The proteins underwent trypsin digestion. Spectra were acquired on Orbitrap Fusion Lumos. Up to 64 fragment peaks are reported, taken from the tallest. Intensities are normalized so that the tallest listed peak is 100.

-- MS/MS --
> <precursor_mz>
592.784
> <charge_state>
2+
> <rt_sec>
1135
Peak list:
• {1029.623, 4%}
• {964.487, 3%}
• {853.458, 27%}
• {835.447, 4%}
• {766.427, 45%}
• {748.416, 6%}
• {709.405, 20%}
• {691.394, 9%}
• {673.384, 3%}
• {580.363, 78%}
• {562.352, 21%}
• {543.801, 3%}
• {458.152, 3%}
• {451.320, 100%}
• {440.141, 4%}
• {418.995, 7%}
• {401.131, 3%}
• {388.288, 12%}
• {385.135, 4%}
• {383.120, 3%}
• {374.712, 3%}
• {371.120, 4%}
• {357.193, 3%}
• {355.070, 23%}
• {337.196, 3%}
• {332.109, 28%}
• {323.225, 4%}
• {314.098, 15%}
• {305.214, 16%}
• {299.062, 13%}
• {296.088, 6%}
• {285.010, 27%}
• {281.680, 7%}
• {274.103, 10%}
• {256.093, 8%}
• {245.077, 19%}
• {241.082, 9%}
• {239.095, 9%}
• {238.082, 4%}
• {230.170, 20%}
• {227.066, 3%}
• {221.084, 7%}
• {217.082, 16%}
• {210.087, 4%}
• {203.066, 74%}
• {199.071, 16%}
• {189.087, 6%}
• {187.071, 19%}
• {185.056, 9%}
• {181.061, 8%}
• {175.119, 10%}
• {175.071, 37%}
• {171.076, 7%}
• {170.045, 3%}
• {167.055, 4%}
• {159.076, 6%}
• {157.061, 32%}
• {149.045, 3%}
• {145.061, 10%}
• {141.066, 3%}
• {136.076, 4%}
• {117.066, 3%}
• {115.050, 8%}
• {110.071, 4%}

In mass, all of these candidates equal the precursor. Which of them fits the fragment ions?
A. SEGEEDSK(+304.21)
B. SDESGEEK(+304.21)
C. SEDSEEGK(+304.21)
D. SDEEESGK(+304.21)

Answer: B

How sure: almost certain, 99%
Peak identities:
y1 451.320
y2 580.363
b2 203.066
y4 766.427
a2 175.071
b3 332.109
y5 853.458
y2-H2O 562.352
y3 709.405
int. GE 187.071
int. DE 245.077
int. ES-H2O 199.071
whole tag 305.214
int. ES 217.082
b3-H2O 314.098
int. ESG 274.103
int. SG 145.061
b2-H2O 185.056
y3-H2O 691.394
int. ESG-H2O 256.093
int. ES-CO 189.087
y4-H2O 748.416
int. GE-CO 159.076
y5-H2O 835.447
b5-H2O 458.152
int. DE-H2O 227.066
y4-H2O^2 374.712
b4-H2O 401.131
int. SG-CO 117.066
y6-H2O 964.487